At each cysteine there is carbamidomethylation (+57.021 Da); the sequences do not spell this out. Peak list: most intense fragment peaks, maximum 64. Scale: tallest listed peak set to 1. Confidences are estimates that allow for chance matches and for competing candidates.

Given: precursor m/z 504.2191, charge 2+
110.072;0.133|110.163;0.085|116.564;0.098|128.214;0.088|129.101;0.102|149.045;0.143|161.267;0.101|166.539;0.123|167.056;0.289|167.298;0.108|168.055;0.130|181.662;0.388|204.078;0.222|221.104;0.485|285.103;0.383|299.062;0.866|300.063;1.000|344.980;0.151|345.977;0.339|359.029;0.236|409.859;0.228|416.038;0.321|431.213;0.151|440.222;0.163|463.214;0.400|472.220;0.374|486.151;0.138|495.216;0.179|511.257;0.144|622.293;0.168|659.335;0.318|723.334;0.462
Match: M(+15.99)HTAQM(+15.99)EK (very likely, 90%)
PTMs: oxidation on M1 and oxidation on M6
Precursor error: +2.4 ppm
Explained intensity: 31%
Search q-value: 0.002
From protein: Small ribosomal subunit protein bS1 (rpsA, P9WH43)
Position in protein: 427-434
Taxon: Mycobacterium tuberculosis
Measured neutral mass: 1006.424 Da
Stretches of unproven order: M1-H2, A4-K8
Marked peaks:
* 110.07 = imm. H
* 129.10 = y1-H2O
* 221.10 = b2-CH4SO
* 285.10 = b2
* 472.22 = precursor-CH4SO²⁺
* 495.22 = precursor-H2O²⁺
* 622.29 = y5
* 659.34 = y6-CH4SO
* 723.33 = y6

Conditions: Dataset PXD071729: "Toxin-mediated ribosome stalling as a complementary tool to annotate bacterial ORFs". This sample is of Mycobacterium tuberculosis H37Rv origin. Protease: trypsin. The mass spectrometer used for acquisition was Orbitrap Eclipse.